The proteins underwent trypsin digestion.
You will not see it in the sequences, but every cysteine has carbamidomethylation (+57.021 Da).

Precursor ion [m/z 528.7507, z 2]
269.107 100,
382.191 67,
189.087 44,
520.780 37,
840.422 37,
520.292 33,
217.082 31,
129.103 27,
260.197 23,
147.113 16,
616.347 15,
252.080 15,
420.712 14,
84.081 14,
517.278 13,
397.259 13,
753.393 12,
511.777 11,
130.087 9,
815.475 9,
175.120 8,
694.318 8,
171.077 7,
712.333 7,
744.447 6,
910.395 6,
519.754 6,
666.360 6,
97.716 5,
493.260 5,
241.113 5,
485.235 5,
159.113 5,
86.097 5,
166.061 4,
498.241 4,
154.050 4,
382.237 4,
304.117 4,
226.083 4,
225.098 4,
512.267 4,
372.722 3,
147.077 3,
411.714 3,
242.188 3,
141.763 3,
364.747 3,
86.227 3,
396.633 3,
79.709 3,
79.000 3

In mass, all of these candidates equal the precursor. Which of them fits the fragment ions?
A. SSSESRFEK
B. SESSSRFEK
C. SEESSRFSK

B
Matched fragment ions of the b and y series: 4 for A, 9 for B and 6 for C.

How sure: 99%
Marked peaks:
m/z 84.081: K-NH3 immonium
m/z 129.103: y1-H2O
m/z 130.087: y1-NH3
m/z 147.113: y1
m/z 189.087: a2
m/z 217.082: b2
m/z 304.117: b3
m/z 411.714: y7-H2O^2
m/z 420.712: y7^2
m/z 485.235: y8^2
m/z 519.754: p-H2O^2
m/z 666.360: y5
m/z 753.393: y6
m/z 840.422: y7
m/z 910.395: b8